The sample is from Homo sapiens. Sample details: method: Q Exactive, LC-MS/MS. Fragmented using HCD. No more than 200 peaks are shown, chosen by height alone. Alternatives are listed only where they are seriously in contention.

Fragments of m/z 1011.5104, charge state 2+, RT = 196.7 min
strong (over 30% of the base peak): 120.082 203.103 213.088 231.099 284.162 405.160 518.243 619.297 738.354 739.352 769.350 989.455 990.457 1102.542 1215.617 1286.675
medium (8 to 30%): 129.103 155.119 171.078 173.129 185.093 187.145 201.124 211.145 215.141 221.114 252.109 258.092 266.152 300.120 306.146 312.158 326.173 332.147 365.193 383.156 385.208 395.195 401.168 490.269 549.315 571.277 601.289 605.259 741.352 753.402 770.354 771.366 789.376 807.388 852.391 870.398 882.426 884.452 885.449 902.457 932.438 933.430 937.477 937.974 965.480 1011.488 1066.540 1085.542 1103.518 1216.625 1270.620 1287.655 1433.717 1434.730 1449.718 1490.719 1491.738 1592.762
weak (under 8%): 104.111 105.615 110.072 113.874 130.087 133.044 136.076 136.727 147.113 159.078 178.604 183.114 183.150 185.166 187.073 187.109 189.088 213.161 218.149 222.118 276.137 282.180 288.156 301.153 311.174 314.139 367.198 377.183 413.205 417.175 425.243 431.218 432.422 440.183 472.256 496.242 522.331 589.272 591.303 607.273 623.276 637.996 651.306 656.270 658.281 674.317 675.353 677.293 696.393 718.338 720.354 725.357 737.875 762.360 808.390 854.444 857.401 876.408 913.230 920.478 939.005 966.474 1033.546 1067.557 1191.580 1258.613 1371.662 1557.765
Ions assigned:
221.114 → y2
738.354 → y6
932.438 → y8
989.455 → y9
1102.542 → y10
1215.617 → y11
1286.675 → y12
1433.717 → y13
1490.719 → y14
201.124 → b2
431.218 → b4
589.272 → b6
807.388 → b8
920.478 → b9
1033.546 → b10
771.366 → b15^2
203.103 → y2-H2O
623.276 → y5-H2O
720.354 → y6-H2O
857.401 → y7-H2O
183.114 → b2-H2O
284.162 → b3-H2O
413.205 → b4-H2O
571.277 → b6-H2O
718.338 → b7-H2O
789.376 → b8-H2O
902.457 → b9-H2O
762.360 → b15-H2O^2
173.129 → a2
159.078 → int TG
171.078 → int ST-H2O
187.145 → int LT-CO
189.088 → int ST
213.088 → int TE-H2O
215.141 → int LT
231.099 → int TE
252.109 → int GGH
258.092 → int PC(+57.02)
276.137 → int GFA
306.146 → int TGF
332.147 → int TET
365.193 → int LGGH
377.183 → int TGFA
405.160 → int PC(+57.02)F
518.243 → int PC(+57.02)FL
619.297 → int PC(+57.02)FLT
110.072 → Imm-H
120.082 → Imm-F
133.044 → Imm-C(cam)
222.118 → y2+i
739.352 → y6+i
808.390 → b8+i
990.457 → y9+i
1216.625 → y11+i
1434.730 → y13+i
Possible peptides:
  LSTETGFALLGGHPC(+57.02)FLTT (confidence 99%)
Modifications: carbamidomethylation on C15
Theoretical neutral mass: 2020.9928 Da
Cleavages seen: 12 of 18
Taxon: Homo sapiens
Observed mass: 2021.006 Da
Order not fixed by the main ion series: L1-S2, T3-E4, G12-H13, P14-C15, F16-L17